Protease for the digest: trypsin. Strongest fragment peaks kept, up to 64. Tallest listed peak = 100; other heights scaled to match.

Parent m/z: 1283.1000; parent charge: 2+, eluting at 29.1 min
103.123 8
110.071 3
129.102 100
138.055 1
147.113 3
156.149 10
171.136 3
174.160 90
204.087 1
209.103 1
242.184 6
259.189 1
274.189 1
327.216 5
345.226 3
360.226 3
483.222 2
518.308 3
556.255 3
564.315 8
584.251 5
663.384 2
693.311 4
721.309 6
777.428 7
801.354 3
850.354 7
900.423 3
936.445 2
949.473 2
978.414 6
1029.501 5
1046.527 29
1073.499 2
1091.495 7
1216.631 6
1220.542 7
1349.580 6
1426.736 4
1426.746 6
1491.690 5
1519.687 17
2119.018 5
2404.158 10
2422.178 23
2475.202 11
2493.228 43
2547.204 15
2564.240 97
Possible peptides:
- SVEMHHEQLEEGLPGDNVGFNVK | 99%
Modifications: none | Elemental formula: C110H169N31O38S | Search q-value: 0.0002 | Measured neutral mass: 2564.185 Da
Fragment assignments:
y(1)-H2O: 129.102
y(10): 1046.527
b(13): 1519.687
y(5): 564.315
y(7): 777.428
b(7): 850.354
b(10): 1220.542
b(9): 1091.495
b(8): 978.414
b(6): 721.309
b(11): 1349.580
y(12): 1216.631
y(10)-NH3: 1029.501
b(5): 584.251
y(19): 2119.018
a(13): 1491.690
a(6): 693.311
y(3): 360.226
y(1): 147.113
a(5): 556.255
imm H: 110.071
b(9)-H2O: 1073.499
y(9): 949.473
y(6): 663.384
internal PGDNV: 483.222